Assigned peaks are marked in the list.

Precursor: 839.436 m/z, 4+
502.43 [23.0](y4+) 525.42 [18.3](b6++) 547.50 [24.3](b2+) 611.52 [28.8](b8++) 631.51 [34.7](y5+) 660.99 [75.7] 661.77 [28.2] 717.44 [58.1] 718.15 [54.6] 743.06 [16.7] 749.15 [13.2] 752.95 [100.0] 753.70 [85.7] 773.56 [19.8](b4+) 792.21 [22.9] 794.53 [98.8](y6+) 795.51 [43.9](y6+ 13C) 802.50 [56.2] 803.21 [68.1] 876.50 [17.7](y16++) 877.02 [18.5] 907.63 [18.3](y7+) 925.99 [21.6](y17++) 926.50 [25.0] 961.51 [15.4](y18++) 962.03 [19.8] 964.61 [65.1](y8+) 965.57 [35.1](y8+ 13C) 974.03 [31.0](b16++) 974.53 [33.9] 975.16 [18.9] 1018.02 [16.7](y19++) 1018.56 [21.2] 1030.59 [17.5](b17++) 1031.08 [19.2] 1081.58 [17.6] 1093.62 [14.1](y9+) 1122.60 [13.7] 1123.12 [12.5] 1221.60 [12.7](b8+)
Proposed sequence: (tmtpro)-ELPEFEGDVLAVGSQALTTEGIYEDVIR 90%
PTMs: a TMTpro tag on the N-terminus; Chemical formula: C143[13C]7H237N33[15N]2O51; Intensity explained: 42%; From protein: Protein Niban 3 (NIBAN3, Q86XR2); Location: 550-577; Taxon: Homo sapiens; Observed mass: 3353.715 Da; Residues the ladder does not order: E1-L2, P3-E4, F5-E6, G7-D8, G13-A16, D25-R28

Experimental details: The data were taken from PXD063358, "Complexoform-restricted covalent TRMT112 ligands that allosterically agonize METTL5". Biological source: Homo sapiens. Sample conditions: strain: Ramos; material: cells; extract: streptavidin enrichment of probe-labelled proteins (protein-directed ABPP); method: TMT multiplex, MS3, Orbitrap; multiplexed conditions: DMSO or competitors FWG-1A, FWG-1B, FWG-2A, FWG-2B (50 µM, 3 h) followed by alkyne probes FWG-3A, FWG-3B, FWG-4A, FWG-4B (10 µM, 1 h); fraction: 06. Digestion enzyme: trypsin. Fragmentation technique: CID. Fragments were measured at unit resolution, so match them within 0.5 m/z.